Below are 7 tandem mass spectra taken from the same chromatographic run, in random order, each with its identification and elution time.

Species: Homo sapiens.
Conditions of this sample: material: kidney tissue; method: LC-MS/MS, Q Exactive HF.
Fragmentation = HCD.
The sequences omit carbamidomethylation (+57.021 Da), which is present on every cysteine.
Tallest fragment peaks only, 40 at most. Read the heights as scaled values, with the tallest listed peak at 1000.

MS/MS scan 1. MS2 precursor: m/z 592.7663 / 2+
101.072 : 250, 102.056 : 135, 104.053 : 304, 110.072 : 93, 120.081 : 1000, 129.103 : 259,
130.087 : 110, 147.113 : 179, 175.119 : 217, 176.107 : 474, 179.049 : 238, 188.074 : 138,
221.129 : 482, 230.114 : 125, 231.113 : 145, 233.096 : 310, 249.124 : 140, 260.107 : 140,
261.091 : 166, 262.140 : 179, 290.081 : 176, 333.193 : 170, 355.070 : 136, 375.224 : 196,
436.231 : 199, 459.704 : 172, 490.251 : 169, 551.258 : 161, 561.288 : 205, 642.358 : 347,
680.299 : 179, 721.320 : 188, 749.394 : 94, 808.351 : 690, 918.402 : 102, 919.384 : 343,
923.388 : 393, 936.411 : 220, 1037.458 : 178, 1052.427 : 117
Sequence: FTQSCADLDK
Reliability: very strong, 99%
Fragment ions:
101.072 : 250 = imm. Q, 102.056 : 135 = ?, 104.053 : 304 = ?, 110.072 : 93 = ?, 120.081 : 1000 = imm. F, 129.103 : 259 = y1-H2O,
130.087 : 110 = y1-NH3, 147.113 : 179 = y1, 175.119 : 217 = ?, 176.107 : 474 = ?, 179.049 : 238 = ?, 188.074 : 138 = ?,
221.129 : 482 = a2, 230.114 : 125 = internal TQ, 231.113 : 145 = b2-H2O, 233.096 : 310 = ?, 249.124 : 140 = b2, 260.107 : 140 = ?,
261.091 : 166 = ?, 262.140 : 179 = y2, 290.081 : 176 = ?, 333.193 : 170 = ?, 355.070 : 136 = ?, 375.224 : 196 = y3,
436.231 : 199 = ?, 459.704 : 172 = y8-H2O++, 490.251 : 169 = y4, 551.258 : 161 = ?, 561.288 : 205 = y5, 642.358 : 347 = ?,
680.299 : 179 = ?, 721.320 : 188 = y6, 749.394 : 94 = ?, 808.351 : 690 = y7, 918.402 : 102 = y8-H2O, 919.384 : 343 = y8-NH3,
923.388 : 393 = b8, 936.411 : 220 = y8, 1037.458 : 178 = y9, 1052.427 : 117 = ?
Eluted at 28.9 min

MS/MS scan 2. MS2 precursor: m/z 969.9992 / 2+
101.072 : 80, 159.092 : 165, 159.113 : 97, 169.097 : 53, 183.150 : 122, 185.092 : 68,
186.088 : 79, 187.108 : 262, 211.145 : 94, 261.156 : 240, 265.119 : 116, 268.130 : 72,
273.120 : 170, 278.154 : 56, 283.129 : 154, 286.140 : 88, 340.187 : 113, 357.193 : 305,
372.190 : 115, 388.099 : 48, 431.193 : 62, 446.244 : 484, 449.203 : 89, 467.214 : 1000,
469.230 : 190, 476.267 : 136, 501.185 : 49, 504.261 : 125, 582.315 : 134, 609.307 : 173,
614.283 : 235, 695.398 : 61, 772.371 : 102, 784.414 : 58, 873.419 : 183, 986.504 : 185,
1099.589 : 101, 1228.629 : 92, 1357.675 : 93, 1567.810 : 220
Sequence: VSGQPLEEIITYYPAMK
Reliability: very strong, 99%
Fragment ions:
101.072 : 80 = imm. Q, 159.092 : 165 = ?, 159.113 : 97 = a2, 169.097 : 53 = b2-H2O, 183.150 : 122 = ?, 185.092 : 68 = ?,
186.088 : 79 = ?, 187.108 : 262 = b2, 211.145 : 94 = ?, 261.156 : 240 = ?, 265.119 : 116 = ?, 268.130 : 72 = ?,
273.120 : 170 = internal SGQ, 278.154 : 56 = y2, 283.129 : 154 = ?, 286.140 : 88 = ?, 340.187 : 113 = internal PLE, 357.193 : 305 = ?,
372.190 : 115 = b4, 388.099 : 48 = ?, 431.193 : 62 = ?, 446.244 : 484 = y4, 449.203 : 89 = ?, 467.214 : 1000 = ?,
469.230 : 190 = internal PLEE, 476.267 : 136 = ?, 501.185 : 49 = ?, 504.261 : 125 = ?, 582.315 : 134 = internal PLEEI, 609.307 : 173 = y5,
614.283 : 235 = ?, 695.398 : 61 = internal PLEEII, 772.371 : 102 = y6, 784.414 : 58 = y13++, 873.419 : 183 = y7, 986.504 : 185 = y8,
1099.589 : 101 = y9, 1228.629 : 92 = y10, 1357.675 : 93 = y11, 1567.810 : 220 = y13
Eluted at 87.1 min

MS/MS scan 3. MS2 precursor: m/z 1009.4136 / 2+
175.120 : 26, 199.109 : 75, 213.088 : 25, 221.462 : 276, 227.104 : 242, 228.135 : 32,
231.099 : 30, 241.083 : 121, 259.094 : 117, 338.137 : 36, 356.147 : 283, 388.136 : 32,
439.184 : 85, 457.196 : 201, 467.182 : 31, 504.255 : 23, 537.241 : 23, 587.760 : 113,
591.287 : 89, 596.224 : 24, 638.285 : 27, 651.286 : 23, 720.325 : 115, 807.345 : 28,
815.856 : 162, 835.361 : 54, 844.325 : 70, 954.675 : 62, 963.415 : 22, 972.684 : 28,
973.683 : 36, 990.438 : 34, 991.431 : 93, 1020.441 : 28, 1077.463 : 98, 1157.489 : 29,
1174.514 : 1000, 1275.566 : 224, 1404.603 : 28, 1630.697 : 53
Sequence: EEEPEETPGGQDESSNQR
Reliability: very strong, 99%
Fragment ions:
175.120 : 26 = y1, 199.109 : 75 = internal TP, 213.088 : 25 = ?, 221.462 : 276 = ?, 227.104 : 242 = internal EP, 228.135 : 32 = ?,
231.099 : 30 = a2, 241.083 : 121 = b2-H2O, 259.094 : 117 = b2, 338.137 : 36 = internal EEP-H2O, 356.147 : 283 = internal EEP, 388.136 : 32 = b3,
439.184 : 85 = ?, 457.196 : 201 = internal PEET, 467.182 : 31 = b4-H2O, 504.255 : 23 = y4, 537.241 : 23 = ?, 587.760 : 113 = y11++,
591.287 : 89 = y5, 596.224 : 24 = b5-H2O, 638.285 : 27 = y12++, 651.286 : 23 = ?, 720.325 : 115 = y6, 807.345 : 28 = y15-NH3++,
815.856 : 162 = y15++, 835.361 : 54 = y7, 844.325 : 70 = b7, 954.675 : 62 = ?, 963.415 : 22 = y8, 972.684 : 28 = ?,
973.683 : 36 = ?, 990.438 : 34 = ?, 991.431 : 93 = ?, 1020.441 : 28 = y9, 1077.463 : 98 = y10, 1157.489 : 29 = y11-NH3,
1174.514 : 1000 = y11, 1275.566 : 224 = y12, 1404.603 : 28 = y13, 1630.697 : 53 = y15
Eluted at 21.9 min

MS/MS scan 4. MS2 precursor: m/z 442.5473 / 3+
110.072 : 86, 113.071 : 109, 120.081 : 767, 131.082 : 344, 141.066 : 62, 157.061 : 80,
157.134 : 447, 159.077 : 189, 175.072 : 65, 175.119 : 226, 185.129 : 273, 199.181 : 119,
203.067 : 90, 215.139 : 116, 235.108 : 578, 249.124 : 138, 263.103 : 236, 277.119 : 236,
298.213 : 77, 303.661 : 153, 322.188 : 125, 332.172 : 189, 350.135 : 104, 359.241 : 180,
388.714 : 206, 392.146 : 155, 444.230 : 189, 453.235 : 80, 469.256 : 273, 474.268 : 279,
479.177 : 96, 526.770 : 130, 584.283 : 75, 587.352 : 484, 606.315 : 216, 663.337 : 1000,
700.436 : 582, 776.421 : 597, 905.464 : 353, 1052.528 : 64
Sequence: ASDFEIGHFFR
Reliability: very strong, 99%
Fragment ions:
110.072 : 86 = imm. H, 113.071 : 109 = ?, 120.081 : 767 = imm. F, 131.082 : 344 = a2, 141.066 : 62 = b2-H2O, 157.061 : 80 = ?,
157.134 : 447 = ?, 159.077 : 189 = b2, 175.072 : 65 = internal SD-CO, 175.119 : 226 = y1, 185.129 : 273 = ?, 199.181 : 119 = ?,
203.067 : 90 = internal SD, 215.139 : 116 = ?, 235.108 : 578 = internal DF-CO, 249.124 : 138 = internal FE-CO, 263.103 : 236 = internal DF, 277.119 : 236 = internal FE,
298.213 : 77 = ?, 303.661 : 153 = y4++, 322.188 : 125 = y2, 332.172 : 189 = y5++, 350.135 : 104 = internal SDF, 359.241 : 180 = ?,
388.714 : 206 = y6++, 392.146 : 155 = internal DFE, 444.230 : 189 = y7-H2O++, 453.235 : 80 = y7++, 469.256 : 273 = y3, 474.268 : 279 = ?,
479.177 : 96 = internal SDFE, 526.770 : 130 = y8++, 584.283 : 75 = y9++, 587.352 : 484 = ?, 606.315 : 216 = y4, 663.337 : 1000 = y5,
700.436 : 582 = ?, 776.421 : 597 = y6, 905.464 : 353 = y7, 1052.528 : 64 = y8
Eluted at 67.9 min

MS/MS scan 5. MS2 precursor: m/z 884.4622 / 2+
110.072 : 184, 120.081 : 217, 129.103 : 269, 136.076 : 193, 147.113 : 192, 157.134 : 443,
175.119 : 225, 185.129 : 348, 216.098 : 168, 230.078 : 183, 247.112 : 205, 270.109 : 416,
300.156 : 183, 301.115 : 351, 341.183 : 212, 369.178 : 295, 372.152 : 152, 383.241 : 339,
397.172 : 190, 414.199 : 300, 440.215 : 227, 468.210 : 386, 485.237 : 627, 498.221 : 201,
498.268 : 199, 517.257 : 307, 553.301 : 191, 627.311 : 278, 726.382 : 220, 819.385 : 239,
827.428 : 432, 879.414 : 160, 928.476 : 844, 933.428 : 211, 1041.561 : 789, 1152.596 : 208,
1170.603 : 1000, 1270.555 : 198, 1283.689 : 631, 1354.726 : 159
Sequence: ALDNALELTTVEDHVK
Reliability: very strong, 99%
Fragment ions:
110.072 : 184 = imm. H, 120.081 : 217 = ?, 129.103 : 269 = y1-H2O, 136.076 : 193 = ?, 147.113 : 192 = y1, 157.134 : 443 = a2,
175.119 : 225 = ?, 185.129 : 348 = b2, 216.098 : 168 = ?, 230.078 : 183 = internal DN, 247.112 : 205 = ?, 270.109 : 416 = ?,
300.156 : 183 = b3, 301.115 : 351 = internal DNA, 341.183 : 212 = ?, 369.178 : 295 = ?, 372.152 : 152 = ?, 383.241 : 339 = y3,
397.172 : 190 = b4-NH3, 414.199 : 300 = b4, 440.215 : 227 = ?, 468.210 : 386 = b5-NH3, 485.237 : 627 = b5, 498.221 : 201 = ?,
498.268 : 199 = y4, 517.257 : 307 = ?, 553.301 : 191 = ?, 627.311 : 278 = y5, 726.382 : 220 = y6, 819.385 : 239 = ?,
827.428 : 432 = y7, 879.414 : 160 = ?, 928.476 : 844 = y8, 933.428 : 211 = ?, 1041.561 : 789 = y9, 1152.596 : 208 = y10-H2O,
1170.603 : 1000 = y10, 1270.555 : 198 = ?, 1283.689 : 631 = y11, 1354.726 : 159 = y12
Likely interfering peptide: PGDVEFEDFSQPMNR, 2+, precursor 884.39. Ions: y1 175.119, b3 270.109, b4 369.178, b5 498.221, y4 517.257, y7 879.414, y10 1270.555
Eluted at 58.1 min

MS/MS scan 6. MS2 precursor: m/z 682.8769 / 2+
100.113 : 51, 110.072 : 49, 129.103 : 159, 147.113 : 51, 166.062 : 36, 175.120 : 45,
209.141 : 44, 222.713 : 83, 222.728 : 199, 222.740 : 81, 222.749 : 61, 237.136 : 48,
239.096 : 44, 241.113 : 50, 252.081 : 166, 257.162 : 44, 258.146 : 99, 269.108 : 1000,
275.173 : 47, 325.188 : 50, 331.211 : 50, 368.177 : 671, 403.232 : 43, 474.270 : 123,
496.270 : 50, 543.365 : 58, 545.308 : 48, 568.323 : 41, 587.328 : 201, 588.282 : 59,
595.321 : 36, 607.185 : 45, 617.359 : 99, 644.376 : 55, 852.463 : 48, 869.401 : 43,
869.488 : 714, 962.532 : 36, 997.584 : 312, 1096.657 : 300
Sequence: MHVKPQVAAQQK
Reliability: very strong, 99%
Fragment ions:
100.113 : 51 = ?, 110.072 : 49 = imm. H, 129.103 : 159 = y1-H2O, 147.113 : 51 = y1, 166.062 : 36 = ?, 175.120 : 45 = ?,
209.141 : 44 = internal HV-CO, 222.713 : 83 = ?, 222.728 : 199 = ?, 222.740 : 81 = ?, 222.749 : 61 = ?, 237.136 : 48 = internal HV,
239.096 : 44 = ?, 241.113 : 50 = a2, 252.081 : 166 = ?, 257.162 : 44 = y2-H2O, 258.146 : 99 = y2-NH3, 269.108 : 1000 = b2,
275.173 : 47 = y2, 325.188 : 50 = internal PQV, 331.211 : 50 = ?, 368.177 : 671 = b3, 403.232 : 43 = y3, 474.270 : 123 = y4,
496.270 : 50 = b4, 543.365 : 58 = ?, 545.308 : 48 = y5, 568.323 : 41 = ?, 587.328 : 201 = ?, 588.282 : 59 = ?,
595.321 : 36 = internal PQVAAQ, 607.185 : 45 = ?, 617.359 : 99 = y11++, 644.376 : 55 = y6, 852.463 : 48 = y8-NH3, 869.401 : 43 = ?,
869.488 : 714 = y8, 962.532 : 36 = b9, 997.584 : 312 = y9, 1096.657 : 300 = y10
Eluted at 20.1 min

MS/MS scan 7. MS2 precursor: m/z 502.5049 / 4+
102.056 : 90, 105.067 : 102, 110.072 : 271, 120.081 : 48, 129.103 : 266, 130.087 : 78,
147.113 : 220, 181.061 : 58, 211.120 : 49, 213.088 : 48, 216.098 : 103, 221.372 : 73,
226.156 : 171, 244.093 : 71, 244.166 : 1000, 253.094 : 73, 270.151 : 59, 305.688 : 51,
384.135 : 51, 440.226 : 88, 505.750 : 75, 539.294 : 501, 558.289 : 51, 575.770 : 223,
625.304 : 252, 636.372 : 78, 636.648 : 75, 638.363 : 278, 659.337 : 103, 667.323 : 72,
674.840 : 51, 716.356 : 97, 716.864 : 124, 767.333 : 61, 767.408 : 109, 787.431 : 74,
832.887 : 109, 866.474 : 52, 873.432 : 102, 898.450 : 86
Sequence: VARPDVVEMHDVTAQDPK
Reliability: very strong, 99%
Fragment ions:
102.056 : 90 = imm. E, 105.067 : 102 = ?, 110.072 : 271 = imm. H, 120.081 : 48 = ?, 129.103 : 266 = y1-H2O, 130.087 : 78 = y1-NH3,
147.113 : 220 = y1, 181.061 : 58 = ?, 211.120 : 49 = ?, 213.088 : 48 = internal PD, 216.098 : 103 = internal QD-CO, 221.372 : 73 = ?,
226.156 : 171 = y2-H2O, 244.093 : 71 = internal QD, 244.166 : 1000 = y2, 253.094 : 73 = internal HD, 270.151 : 59 = b5++, 305.688 : 51 = ?,
384.135 : 51 = internal MHD, 440.226 : 88 = internal ARPD, 505.750 : 75 = y9++, 539.294 : 501 = b5, 558.289 : 51 = y5, 575.770 : 223 = ?,
625.304 : 252 = b11++, 636.372 : 78 = ?, 636.648 : 75 = y17+++, 638.363 : 278 = b6, 659.337 : 103 = y6, 667.323 : 72 = ?,
674.840 : 51 = b12++, 716.356 : 97 = b13-H2O++, 716.864 : 124 = b13-H2O++ 13C, 767.333 : 61 = ?, 767.408 : 109 = ?, 787.431 : 74 = ?,
832.887 : 109 = ?, 866.474 : 52 = b8, 873.432 : 102 = y8, 898.450 : 86 = ?
Eluted at 36.1 min